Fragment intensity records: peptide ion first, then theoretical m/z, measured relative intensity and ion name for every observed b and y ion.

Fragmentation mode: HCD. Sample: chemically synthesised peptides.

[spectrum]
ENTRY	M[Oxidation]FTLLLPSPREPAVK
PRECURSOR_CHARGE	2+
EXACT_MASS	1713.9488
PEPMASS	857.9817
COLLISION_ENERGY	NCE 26
| Peak | Peak m/z | Abund [%] | annotation |
| --- | --- | --- | --- |
| 1 | 980.552 | 100 | y9 |
| 2 | 1093.636 | 28 | y10 |
| 3 | 622.327 | 24 | b5 |
| 4 | 735.411 | 16 | b6 |
| 5 | 1206.720 | 13 | y11 |
| 6 | 295.111 | 9 | b2 |
| 7 | 396.159 | 8 | b3 |
| 8 | 414.271 | 8 | y4 |
| 9 | 509.243 | 8 | b4 |
| 10 | 796.468 | 6 | y7 |
| 11 | 1301.692 | 6 | b11 |
| 12 | 1319.805 | 6 | y12 |
| 13 | 710.930 | 5 | y13^2 |
| 14 | 147.113 | 4 | y1 |
| 15 | 1420.852 | 4 | y13 |
| 16 | 1568.850 | 3 | b14 |
| 17 | 246.181 | 2 | y2 |
| 18 | 660.406 | 2 | y12^2 |
| 19 | 784.929 | 2 | b14^2 |
| 20 | 883.500 | 2 | y8 |
| 21 | 490.780 | 1 | y9^2 |
| 22 | 603.864 | 1 | y11^2 |
| 23 | 1469.782 | 1 | b13 |

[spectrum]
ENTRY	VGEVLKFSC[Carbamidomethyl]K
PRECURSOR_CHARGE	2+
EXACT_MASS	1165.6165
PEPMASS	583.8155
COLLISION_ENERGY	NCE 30
| Peak | Peak m/z | Abund [%] | annotation |
| --- | --- | --- | --- |
| 1 | 534.281 | 100 | y9^2 |
| 2 | 286.140 | 76 | b3 |
| 3 | 782.423 | 69 | y6 |
| 4 | 669.339 | 53 | y5 |
| 5 | 541.244 | 45 | y4 |
| 6 | 881.491 | 30 | y7 |
| 7 | 1067.555 | 30 | y9 |
| 8 | 505.771 | 26 | y8^2 |
| 9 | 157.097 | 23 | b2 |
| 10 | 394.175 | 19 | y3 |
| 11 | 441.249 | 18 | y7^2 |
| 12 | 385.208 | 17 | b4 |
| 13 | 147.113 | 16 | y1 |
| 14 | 307.143 | 13 | y2 |
| 15 | 1010.534 | 13 | y8 |
| 16 | 498.292 | 8 | b5 |
| 17 | 391.715 | 5 | y6^2 |
| 18 | 860.488 | 5 | b8 |
| 19 | 773.456 | 4 | b7 |
| 20 | 1020.518 | 4 | b9 |
| 21 | 335.173 | 2 | y5^2 |
| 22 | 626.387 | 2 | b6 |

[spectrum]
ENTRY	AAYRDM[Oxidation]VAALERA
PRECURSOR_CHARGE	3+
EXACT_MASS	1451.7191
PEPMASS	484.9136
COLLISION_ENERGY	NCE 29
| Peak | Peak m/z | Abund [%] | annotation |
| --- | --- | --- | --- |
| 1 | 559.320 | 100 | y5 |
| 2 | 655.830 | 69 | y11^2 |
| 3 | 630.357 | 46 | y6 |
| 4 | 488.283 | 44 | y4 |
| 5 | 724.308 | 30 | b6 |
| 6 | 362.658 | 26 | b6^2 |
| 7 | 691.348 | 25 | y12^2 |
| 8 | 143.081 | 19 | b2 |
| 9 | 375.199 | 19 | y3 |
| 10 | 823.377 | 17 | b7 |
| 11 | 412.192 | 11 | b7^2 |
| 12 | 574.298 | 7 | y10^2 |
| 13 | 246.156 | 6 | y2 |
| 14 | 447.711 | 4 | b8^2 |
| 15 | 577.273 | 4 | b5 |
| 16 | 729.425 | 4 | y7 |
| 17 | 894.414 | 4 | b8 |
| 18 | 244.645 | 3 | y4^2 |
| 19 | 462.246 | 3 | b4 |
| 20 | 280.164 | 2 | y5^2 |
| 21 | 289.140 | 2 | b5^2 |
| 22 | 965.451 | 2 | b9 |
| 23 | 315.682 | 1 | y6^2 |

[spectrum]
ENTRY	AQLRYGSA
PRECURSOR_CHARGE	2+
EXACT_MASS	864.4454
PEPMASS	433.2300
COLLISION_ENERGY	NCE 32
| Peak | Peak m/z | Abund [%] | annotation |
| --- | --- | --- | --- |
| 1 | 666.357 | 100 | y6 |
| 2 | 200.103 | 21 | b2 |
| 3 | 553.273 | 18 | y5 |
| 4 | 388.706 | 12 | b7^2 |
| 5 | 177.087 | 10 | y2 |
| 6 | 689.373 | 8 | b6 |
| 7 | 794.416 | 8 | y7 |
| 8 | 469.288 | 6 | b4 |
| 9 | 776.405 | 6 | b7 |
| 10 | 397.172 | 3 | y4 |

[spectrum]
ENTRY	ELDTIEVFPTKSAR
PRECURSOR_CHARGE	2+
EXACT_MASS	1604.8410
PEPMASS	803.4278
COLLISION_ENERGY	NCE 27
| Peak | Peak m/z | Abund [%] | annotation |
| --- | --- | --- | --- |
| 1 | 1034.563 | 100 | y9 |
| 2 | 806.452 | 80 | y7 |
| 3 | 659.383 | 70 | y6 |
| 4 | 905.520 | 48 | y8 |
| 5 | 459.209 | 33 | b4 |
| 6 | 682.364 | 27 | y12^2 |
| 7 | 624.851 | 24 | y11^2 |
| 8 | 1147.647 | 23 | y10 |
| 9 | 701.335 | 20 | b6 |
| 10 | 1363.722 | 13 | y12 |
| 11 | 358.161 | 11 | b3 |
| 12 | 572.293 | 11 | b5 |
| 13 | 800.404 | 11 | b7 |
| 14 | 738.906 | 10 | y13^2 |
| 15 | 574.327 | 9 | y10^2 |
| 16 | 243.134 | 8 | b2 |
| 17 | 333.188 | 8 | y3 |
| 18 | 517.785 | 8 | y9^2 |
| 19 | 1248.695 | 7 | y11 |
| 20 | 175.119 | 6 | y1 |
| 21 | 947.472 | 5 | b8 |
| 22 | 562.331 | 3 | y5 |
| 23 | 1431.737 | 3 | b13 |

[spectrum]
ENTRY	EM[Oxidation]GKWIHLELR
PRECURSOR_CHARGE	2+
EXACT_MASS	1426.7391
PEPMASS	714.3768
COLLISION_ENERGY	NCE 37
| Peak | Peak m/z | Abund [%] | annotation |
| --- | --- | --- | --- |
| 1 | 667.389 | 100 | y5 |
| 2 | 966.552 | 81 | y7 |
| 3 | 780.473 | 69 | y6 |
| 4 | 288.203 | 54 | y2 |
| 5 | 175.119 | 32 | y1 |
| 6 | 530.330 | 30 | y4 |
| 7 | 1151.668 | 21 | y9 |
| 8 | 417.246 | 16 | y3 |
| 9 | 277.085 | 6 | b2 |
| 10 | 1094.647 | 6 | y8 |
| 11 | 334.198 | 5 | y5^2 |
| 12 | 483.780 | 5 | y7^2 |
| 13 | 547.827 | 5 | y8^2 |
| 14 | 576.338 | 4 | y9^2 |
| 15 | 462.202 | 2 | b4 |
| 16 | 648.281 | 2 | b5 |
| 17 | 649.856 | 2 | y10^2 |
| 18 | 381.186 | 1 | b6^2 |

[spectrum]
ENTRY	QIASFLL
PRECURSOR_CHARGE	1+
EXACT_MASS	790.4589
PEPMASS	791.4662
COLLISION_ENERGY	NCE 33
| Peak | Peak m/z | Abund [%] | annotation |
| --- | --- | --- | --- |
| 1 | 242.150 | 100 | b2 |
| 2 | 313.187 | 86 | b3 |
| 3 | 245.186 | 47 | y2 |
| 4 | 400.219 | 40 | b4 |
| 5 | 547.287 | 27 | b5 |
| 6 | 660.372 | 19 | b6 |
| 7 | 550.324 | 11 | y5 |

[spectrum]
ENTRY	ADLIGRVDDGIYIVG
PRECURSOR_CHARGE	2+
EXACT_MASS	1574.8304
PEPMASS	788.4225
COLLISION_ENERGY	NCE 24
| Peak | Peak m/z | Abund [%] | annotation |
| --- | --- | --- | --- |
| 1 | 644.830 | 100 | b12^2 |
| 2 | 1288.653 | 71 | b12 |
| 3 | 1125.590 | 62 | b11 |
| 4 | 701.372 | 42 | b13^2 |
| 5 | 1401.737 | 25 | b13 |
| 6 | 563.299 | 24 | b11^2 |
| 7 | 175.108 | 23 | y2 |
| 8 | 288.192 | 9 | y3 |
| 9 | 750.906 | 9 | b14^2 |
| 10 | 451.255 | 7 | y4 |
| 11 | 1012.506 | 7 | b10 |
| 12 | 955.484 | 5 | b9 |
| 13 | 300.155 | 4 | b3 |
| 14 | 506.757 | 4 | b10^2 |
| 15 | 840.457 | 3 | b8 |
| 16 | 1163.605 | 3 | y11 |
| 17 | 413.239 | 2 | b4 |
| 18 | 626.362 | 2 | b6 |
| 19 | 725.430 | 2 | b7 |

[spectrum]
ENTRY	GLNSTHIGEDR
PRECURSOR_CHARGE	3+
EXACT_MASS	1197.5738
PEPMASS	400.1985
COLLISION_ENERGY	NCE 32
| Peak | Peak m/z | Abund [%] | annotation |
| --- | --- | --- | --- |
| 1 | 476.210 | 100 | y4 |
| 2 | 589.294 | 80 | y5 |
| 3 | 363.680 | 46 | y6^2 |
| 4 | 175.119 | 34 | y1 |
| 5 | 726.353 | 33 | y6 |
| 6 | 290.146 | 29 | y2 |
| 7 | 171.113 | 19 | b2 |
| 8 | 514.741 | 16 | y9^2 |
| 9 | 414.204 | 14 | y7^2 |
| 10 | 457.720 | 12 | y8^2 |
| 11 | 827.401 | 11 | y7 |
| 12 | 419.188 | 5 | y3 |
| 13 | 571.283 | 2 | y10^2 |
| 14 | 914.433 | 2 | y8 |